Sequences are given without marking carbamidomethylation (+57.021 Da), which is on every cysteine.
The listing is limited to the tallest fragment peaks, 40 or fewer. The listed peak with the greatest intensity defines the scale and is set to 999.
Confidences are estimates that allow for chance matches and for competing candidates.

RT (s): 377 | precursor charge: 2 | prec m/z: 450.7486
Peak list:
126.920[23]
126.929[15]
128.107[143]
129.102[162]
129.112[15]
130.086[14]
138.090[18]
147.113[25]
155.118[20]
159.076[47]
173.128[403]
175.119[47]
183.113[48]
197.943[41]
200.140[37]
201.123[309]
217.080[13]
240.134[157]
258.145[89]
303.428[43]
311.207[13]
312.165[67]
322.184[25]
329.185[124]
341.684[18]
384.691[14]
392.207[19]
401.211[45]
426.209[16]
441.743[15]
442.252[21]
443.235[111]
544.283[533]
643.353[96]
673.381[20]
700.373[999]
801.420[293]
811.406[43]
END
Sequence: VTGVTNPGR
Reliability: almost certain
PTMs: none
Chemical formula: C37H65N13O13
Theoretical neutral mass: 899.4825 Da
Mass error: +0.2 ppm
Bond coverage: 6 of 8
Species: Stylophora pistillata
Measured neutral mass: 899.483 Da
Residues whose order the peaks leave open: N6-G8
Assigned peaks: 175.12 (y1), 443.24 (y4), 544.28 (y5), 643.35 (y6), 700.37 (y7), 801.42 (y8), 401.21 (y8²⁺), 201.12 (b2), 258.15 (b3), 312.17 (y3-NH3), 426.21 (y4-NH3), 341.68 (y7-H2O²⁺), 392.21 (y8-H2O²⁺), 183.11 (b2-H2O), 240.13 (b3-H2O), 173.13 (a2), 441.74 (prec-H2O²⁺), 159.08 (TG internal), 129.11 (imm R)

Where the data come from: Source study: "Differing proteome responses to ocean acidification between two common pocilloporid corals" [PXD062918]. The biological source of the sample is Stylophora pistillata. Tissue lysed in 5% SDS buffer with grinding and sonication, reduced (DTT), alkylated (IAA), ethanol-precipitated, digested with trypsin, C18 SPE desalted; label-free LC-MS/MS on Q Exactive HF (P. damicornis) and Orbitrap Fusion Lumos. Experimental condition: material: whole body tissue; treatment: seawater pCO2 ~940 ppm; time: 62 days; medium: seawater at 28 C; method: Q Exactive HF, label-free. The enzyme used for digestion was trypsin. Fragmentation by HCD.